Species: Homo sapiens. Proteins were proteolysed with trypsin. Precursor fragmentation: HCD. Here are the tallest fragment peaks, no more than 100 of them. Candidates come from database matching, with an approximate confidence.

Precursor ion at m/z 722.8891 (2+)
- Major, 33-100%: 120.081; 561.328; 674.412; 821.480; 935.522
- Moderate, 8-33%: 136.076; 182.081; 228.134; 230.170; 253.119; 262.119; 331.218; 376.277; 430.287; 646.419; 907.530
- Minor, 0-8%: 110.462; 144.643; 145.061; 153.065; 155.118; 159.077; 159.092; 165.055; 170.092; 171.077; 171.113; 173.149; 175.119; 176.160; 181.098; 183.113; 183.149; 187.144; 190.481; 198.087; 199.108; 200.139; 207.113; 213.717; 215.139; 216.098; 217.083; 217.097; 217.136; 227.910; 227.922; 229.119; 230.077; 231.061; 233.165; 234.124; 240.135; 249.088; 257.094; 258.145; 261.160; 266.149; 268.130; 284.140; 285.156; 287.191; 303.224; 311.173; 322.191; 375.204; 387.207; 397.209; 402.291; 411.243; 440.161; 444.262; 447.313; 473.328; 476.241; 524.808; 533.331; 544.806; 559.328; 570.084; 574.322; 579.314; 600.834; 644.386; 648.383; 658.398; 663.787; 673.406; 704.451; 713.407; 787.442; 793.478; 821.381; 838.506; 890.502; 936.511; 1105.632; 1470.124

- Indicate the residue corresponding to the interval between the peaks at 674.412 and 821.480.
  The residue matching the gap of 147.068 is phenylalanine (F), residue mass 147.068.

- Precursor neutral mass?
  First m/z − 1.00728, then × 2: 1443.764 Da.

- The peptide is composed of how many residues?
  11 residues long.

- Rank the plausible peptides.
  (+229.16)-TVMLFNLGSAY
How sure: near certain

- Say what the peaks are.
  182.081 = y(1)+ | 253.119 = y(2)+ | 331.218 = b(1)+ | 430.287 = b(2)+ | 561.328 = b(3)+ | 674.412 = b(4)+ | 821.480 = b(5)+ | 935.522 = b(6)+ | 1105.632 = b(8)+ | 303.224 = a(1)+ | 402.291 = a(2)+ | 533.331 = a(3)+ | 646.419 = a(4)+ | 907.530 = a(6)+ | 145.061 = internal GS | 159.077 = internal SA | 171.113 = internal LG | 198.087 = internal GSA-H2O | 200.139 = internal NL-CO | 216.098 = internal GSA | 228.134 = internal NL | 233.165 = internal LF-CO | 234.124 = internal FN-CO | 240.135 = internal LGS-H2O | 258.145 = internal LGS | 261.160 = internal LF | 262.119 = internal FN | 285.156 = internal NLG | 375.204 = internal LFN | 120.081 = immonium F | 136.076 = immonium Y | 230.170 = whole tag

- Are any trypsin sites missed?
  Missed cleavages: none.

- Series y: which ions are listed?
  y1 and y2.

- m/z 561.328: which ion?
  At m/z 561.328 the ion is b(3)+, which denotes the first 3 residues (TVM), charge 1+.

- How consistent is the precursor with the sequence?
  The theoretical m/z is 722.8890, which gives an error of +0.1 ppm.